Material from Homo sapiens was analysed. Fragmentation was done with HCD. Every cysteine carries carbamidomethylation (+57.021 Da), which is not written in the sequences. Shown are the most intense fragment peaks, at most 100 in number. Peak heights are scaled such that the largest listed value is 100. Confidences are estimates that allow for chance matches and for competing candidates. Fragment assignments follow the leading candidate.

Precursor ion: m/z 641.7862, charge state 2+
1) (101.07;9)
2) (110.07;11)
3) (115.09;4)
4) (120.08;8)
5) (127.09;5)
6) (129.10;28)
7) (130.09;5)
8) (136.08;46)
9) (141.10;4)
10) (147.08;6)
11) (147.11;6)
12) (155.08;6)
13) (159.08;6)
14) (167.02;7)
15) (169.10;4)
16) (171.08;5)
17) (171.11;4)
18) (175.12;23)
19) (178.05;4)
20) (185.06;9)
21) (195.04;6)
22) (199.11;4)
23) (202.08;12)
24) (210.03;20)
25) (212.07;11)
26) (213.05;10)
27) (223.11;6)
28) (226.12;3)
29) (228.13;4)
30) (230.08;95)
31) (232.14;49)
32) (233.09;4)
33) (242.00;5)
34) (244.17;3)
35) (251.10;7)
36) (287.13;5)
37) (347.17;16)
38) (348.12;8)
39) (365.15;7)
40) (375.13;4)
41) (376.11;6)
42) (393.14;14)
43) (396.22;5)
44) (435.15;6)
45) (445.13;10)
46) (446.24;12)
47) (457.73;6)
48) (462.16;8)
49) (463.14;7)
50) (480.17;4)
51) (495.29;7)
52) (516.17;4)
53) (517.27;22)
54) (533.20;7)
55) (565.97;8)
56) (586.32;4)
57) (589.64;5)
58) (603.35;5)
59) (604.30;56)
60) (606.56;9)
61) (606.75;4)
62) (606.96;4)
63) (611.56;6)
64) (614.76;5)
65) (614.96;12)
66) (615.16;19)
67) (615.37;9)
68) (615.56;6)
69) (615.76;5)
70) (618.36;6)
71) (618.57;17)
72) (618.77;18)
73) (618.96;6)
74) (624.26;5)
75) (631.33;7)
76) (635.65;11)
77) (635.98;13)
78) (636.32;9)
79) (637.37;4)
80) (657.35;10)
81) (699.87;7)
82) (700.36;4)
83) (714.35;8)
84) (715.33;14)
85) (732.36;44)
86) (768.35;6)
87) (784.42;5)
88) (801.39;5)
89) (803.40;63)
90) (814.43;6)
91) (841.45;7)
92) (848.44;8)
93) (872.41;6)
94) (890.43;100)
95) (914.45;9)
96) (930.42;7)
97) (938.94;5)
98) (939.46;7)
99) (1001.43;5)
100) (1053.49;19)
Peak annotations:
  175.12 y1
  232.14 y2
  347.17 y3
  446.24 y4
  517.27 y5
  604.30 y6
  732.36 y7
  803.40 y8
  890.43 y9
  1053.49 y10
  230.08 b2
  393.14 b3
  480.17 b4
  714.35 y7-H2O
  715.33 y7-NH3
  212.07 b2-H2O
  213.05 b2-NH3
  375.13 b3-H2O
  376.11 b3-NH3
  462.16 b4-H2O
  463.14 b4-NH3
  533.20 b5-H2O
  202.08 a2
  365.15 a3
  159.08 int(SA)
  171.11 int(AV)
  223.11 int(YS-CO)
  233.09 int(YS-H2O)
  251.10 int(YS)
  287.13 int(SAQ)
  101.07 immonium Q
  136.08 immonium Y
Best candidate: DNYSAQSAVDGR
Certainty: secure
Error: -0.6 ppm; From protein: Rho-related GTP-binding protein RhoG (RHOG, P84095); Residues: 38-49; Precursor neutral mass: 1281.558 Da